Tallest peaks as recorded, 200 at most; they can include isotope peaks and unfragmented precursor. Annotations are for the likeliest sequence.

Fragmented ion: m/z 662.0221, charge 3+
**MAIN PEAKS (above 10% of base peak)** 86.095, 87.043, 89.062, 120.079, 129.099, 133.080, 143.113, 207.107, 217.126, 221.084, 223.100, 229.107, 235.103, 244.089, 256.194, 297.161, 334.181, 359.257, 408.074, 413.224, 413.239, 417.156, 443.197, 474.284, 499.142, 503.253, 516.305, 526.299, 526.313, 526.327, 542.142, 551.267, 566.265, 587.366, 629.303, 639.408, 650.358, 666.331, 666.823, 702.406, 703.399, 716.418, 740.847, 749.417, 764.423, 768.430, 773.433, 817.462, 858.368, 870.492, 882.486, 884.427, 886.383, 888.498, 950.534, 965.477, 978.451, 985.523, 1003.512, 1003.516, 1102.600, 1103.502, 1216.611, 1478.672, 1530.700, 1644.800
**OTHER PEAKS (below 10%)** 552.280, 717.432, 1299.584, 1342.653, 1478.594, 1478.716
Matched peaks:
y3 359.257
y4 474.284
y5 587.366
y6 716.418
y7 817.462
y8 888.498
y9 1003.516
y10 1102.600
b3 413.239
b4 526.327
b5 639.408
b7 882.486
y8-18 870.492
y9-18 985.523
int DATE 417.156
immonium L/I 86.095
Peptide: (+57.02)-IIELLENVDATEIDVLK
Assignment confidence: 70%
Neutral mass: 1983.044 Da

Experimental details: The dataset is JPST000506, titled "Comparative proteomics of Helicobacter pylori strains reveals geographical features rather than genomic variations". The sample: organism: Helicobacter pylori. Proteolysis: trypsin.